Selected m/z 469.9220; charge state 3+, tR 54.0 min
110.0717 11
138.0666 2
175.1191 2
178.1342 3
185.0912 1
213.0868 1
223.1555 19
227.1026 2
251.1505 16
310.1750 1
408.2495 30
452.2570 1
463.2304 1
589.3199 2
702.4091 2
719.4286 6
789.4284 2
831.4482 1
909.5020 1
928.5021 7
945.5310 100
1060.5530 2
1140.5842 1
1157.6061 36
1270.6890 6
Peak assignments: 175.1191 = y1 | 719.4286 = y5 | 945.5310 = y7 | 1060.5530 = y8 | 1157.6061 = y9 | 1270.6890 = y10 | 251.1505 = b2 | 463.2304 = b4 | 589.3199 = y4-NH3 | 702.4091 = y5-NH3 | 831.4482 = y6-NH3 | 928.5021 = y7-NH3 | 1140.5842 = y9-NH3 | 223.1555 = a2 | 185.0912 = int. PD-CO | 213.0868 = int. PD | 227.1026 = int. PE | 110.0717 = imm H
First choice: HLPDPEIFRQR, 99%
Modified residues: none; Molecular formula: C63H98N20O17; Error: +1.6 ppm; Bond coverage: 6 of 10; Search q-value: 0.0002; Precursor neutral mass: 1406.744 Da; Order not shown by the fragments: P5-E6, I7-Q10

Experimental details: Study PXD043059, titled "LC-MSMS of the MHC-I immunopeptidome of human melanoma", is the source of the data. Biological source: Homo sapiens. Sample conditions: extract: MHC class I immunoprecipitated peptides. Digestion: none; peptides measured without protease treatment. The instrument was orbitrap.